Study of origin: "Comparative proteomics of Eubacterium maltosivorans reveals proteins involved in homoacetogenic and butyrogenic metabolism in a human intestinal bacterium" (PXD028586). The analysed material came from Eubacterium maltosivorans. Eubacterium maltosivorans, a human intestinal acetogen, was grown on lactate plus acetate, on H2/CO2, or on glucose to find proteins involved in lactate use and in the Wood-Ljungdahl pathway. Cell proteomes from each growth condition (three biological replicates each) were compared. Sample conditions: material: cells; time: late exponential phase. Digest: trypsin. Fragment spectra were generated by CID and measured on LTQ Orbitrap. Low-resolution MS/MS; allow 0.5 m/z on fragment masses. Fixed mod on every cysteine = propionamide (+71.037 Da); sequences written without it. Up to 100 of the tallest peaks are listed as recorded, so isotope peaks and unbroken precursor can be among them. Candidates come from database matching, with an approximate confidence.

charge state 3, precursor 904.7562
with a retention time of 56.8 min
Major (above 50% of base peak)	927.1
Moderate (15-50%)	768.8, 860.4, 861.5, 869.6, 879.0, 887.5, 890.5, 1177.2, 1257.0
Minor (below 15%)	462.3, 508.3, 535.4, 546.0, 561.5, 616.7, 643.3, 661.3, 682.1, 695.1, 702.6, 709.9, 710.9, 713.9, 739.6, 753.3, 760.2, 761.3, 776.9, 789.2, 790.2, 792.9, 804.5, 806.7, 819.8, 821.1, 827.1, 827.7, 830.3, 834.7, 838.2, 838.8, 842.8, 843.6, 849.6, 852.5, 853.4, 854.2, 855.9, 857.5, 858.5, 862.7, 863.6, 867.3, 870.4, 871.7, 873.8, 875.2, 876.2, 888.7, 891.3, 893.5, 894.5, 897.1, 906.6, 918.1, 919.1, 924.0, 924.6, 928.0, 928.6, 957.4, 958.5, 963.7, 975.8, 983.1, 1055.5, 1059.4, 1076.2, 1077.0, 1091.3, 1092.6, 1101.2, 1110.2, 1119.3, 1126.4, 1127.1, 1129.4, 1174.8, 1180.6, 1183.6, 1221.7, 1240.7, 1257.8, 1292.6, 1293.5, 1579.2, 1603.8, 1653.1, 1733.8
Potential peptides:
#1 TVYEARKDNLTEDSDDPSDVLCR (almost certain)
Mods: only the fixed ones
Elemental formula: C111H178N32O45S
Calculated monoisotopic mass: 2711.2345 Da
Matched intensity: 33%
Cleavages seen: 8 of 22
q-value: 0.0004
Protein: Uncharacterized protein (CPZ25_005900, A0A2A5T8K4)
Protein's organism: Eubacterium maltosivorans
Neutral mass: 2711.247 Da
Fragment matches:
y3	462.3
y9++	546.0
b13++	768.8
b7-H2O	830.3
y21+++	838.2
y7	860.4
y7 13C	861.5
b15++	869.6
b16++	927.1
b8	963.7
y21++	1257.0
y11	1292.6
y11 13C	1293.5